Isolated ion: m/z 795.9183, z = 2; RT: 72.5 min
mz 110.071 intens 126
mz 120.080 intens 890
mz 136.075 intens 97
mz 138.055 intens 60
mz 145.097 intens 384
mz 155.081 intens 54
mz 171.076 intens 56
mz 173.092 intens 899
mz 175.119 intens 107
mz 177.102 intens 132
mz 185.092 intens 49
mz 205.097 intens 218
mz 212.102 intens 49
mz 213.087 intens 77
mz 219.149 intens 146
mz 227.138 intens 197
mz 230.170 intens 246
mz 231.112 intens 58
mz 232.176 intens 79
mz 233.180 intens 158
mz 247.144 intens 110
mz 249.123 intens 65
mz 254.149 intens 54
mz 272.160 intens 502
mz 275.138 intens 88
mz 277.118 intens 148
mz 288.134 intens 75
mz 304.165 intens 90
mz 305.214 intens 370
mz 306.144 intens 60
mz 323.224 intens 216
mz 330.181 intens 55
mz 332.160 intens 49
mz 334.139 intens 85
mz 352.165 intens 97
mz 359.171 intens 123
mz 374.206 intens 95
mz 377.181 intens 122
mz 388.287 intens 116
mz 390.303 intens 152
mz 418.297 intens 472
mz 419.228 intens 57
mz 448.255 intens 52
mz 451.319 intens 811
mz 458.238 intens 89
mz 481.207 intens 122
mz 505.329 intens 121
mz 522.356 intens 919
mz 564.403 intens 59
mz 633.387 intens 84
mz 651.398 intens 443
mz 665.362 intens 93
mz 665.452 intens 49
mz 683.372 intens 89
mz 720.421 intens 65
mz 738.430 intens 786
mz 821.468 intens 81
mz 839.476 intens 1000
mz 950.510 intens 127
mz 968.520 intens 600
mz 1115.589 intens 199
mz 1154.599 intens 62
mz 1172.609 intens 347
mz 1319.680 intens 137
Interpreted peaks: 120.080: F immonium | 145.097: a2 | 155.081: b2-H2O | 173.092: b2 | 177.102: internal FG-CO | 205.097: internal FG | 219.149: internal VF-CO | 247.144: internal VF | 249.123: internal FE-CO | 254.149: b3-H2O | 272.160: b3 | 277.118: internal FE | 304.165: internal VFG | 305.214: intact tag | 334.139: internal GFE | 352.165: internal FGF | 419.228: b4 | 451.319: y1 | 458.238: b5-H2O | 481.207: internal FGFE | 505.329: y2-NH3 | 522.356: y2 | 633.387: y3-H2O | 651.398: y3 | 720.421: y4-H2O | 738.430: y4 | 821.468: y5-H2O | 839.476: y5 | 950.510: y6-H2O | 968.520: y6 | 1115.589: y7 | 1154.599: y8-H2O | 1172.609: y8 | 1319.680: y9
Assignment: TAVFGFETSEAK[TMTpro]
Probability correct: 0.99
Formula: C66[13C]7H112N14[15N]2O23 | Calculated monoisotopic mass: 1589.8262 Da | Mass error: -2.6 ppm | Bond coverage: 10 of 11 | Source protein: Major vault protein (MVP, Q14764) | Location: 601-612

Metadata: The origin of the sample is Homo sapiens. For digestion, trypsin was used. MS2 spectra: HCD, acquired on Orbitrap Exploris 480.